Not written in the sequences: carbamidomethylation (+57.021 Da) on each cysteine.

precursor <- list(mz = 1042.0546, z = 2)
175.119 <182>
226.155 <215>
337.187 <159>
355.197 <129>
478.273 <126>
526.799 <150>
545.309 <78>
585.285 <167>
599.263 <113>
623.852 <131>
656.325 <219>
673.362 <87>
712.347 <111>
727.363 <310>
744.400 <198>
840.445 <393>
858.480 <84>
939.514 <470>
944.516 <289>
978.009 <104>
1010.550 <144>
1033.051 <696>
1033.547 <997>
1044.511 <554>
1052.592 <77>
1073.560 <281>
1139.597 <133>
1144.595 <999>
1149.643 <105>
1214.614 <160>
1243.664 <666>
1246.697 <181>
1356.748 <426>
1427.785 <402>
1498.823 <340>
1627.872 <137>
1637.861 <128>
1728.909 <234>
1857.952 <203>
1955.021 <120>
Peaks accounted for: y10 1144.595; p-NH3++ 1033.547; p-H2O++ 1033.051; y11 1243.664; b9 939.514; y12 1356.748; y13 1427.785; b8 840.445; y14 1498.823; b7 727.363; y8 944.516; y9 1073.560; y16 1728.909; b6 656.325; b2 226.155; y17 1857.952; y6 744.400; y1 175.119; b5 585.285; b3-H2O 337.187; b10 1010.550; y15 1627.872; b11 1139.597; b3 355.197; y18 1955.021; internal PETEAA 599.263; y18++ 978.009; y5 673.362; y4 545.309
Sequences that fit:
- KPETEAALVAESIAQQLER 99%
Modifications: none
Monoisotopic mass: 2082.0957 Da
Precursor mass error: -0.5 ppm
Share of listed intensity explained: 83%
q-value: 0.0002
Order not fixed by the main ion series: S12-I13, Q16-E18

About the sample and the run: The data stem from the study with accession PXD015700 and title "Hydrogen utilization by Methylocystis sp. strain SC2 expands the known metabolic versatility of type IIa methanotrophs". Species of origin: Methylocystis hydrogenophila. Recorded for this sample: strain: SC2; material: cells. Cleaved with trypsin. The mass spectrometer was Q Exactive.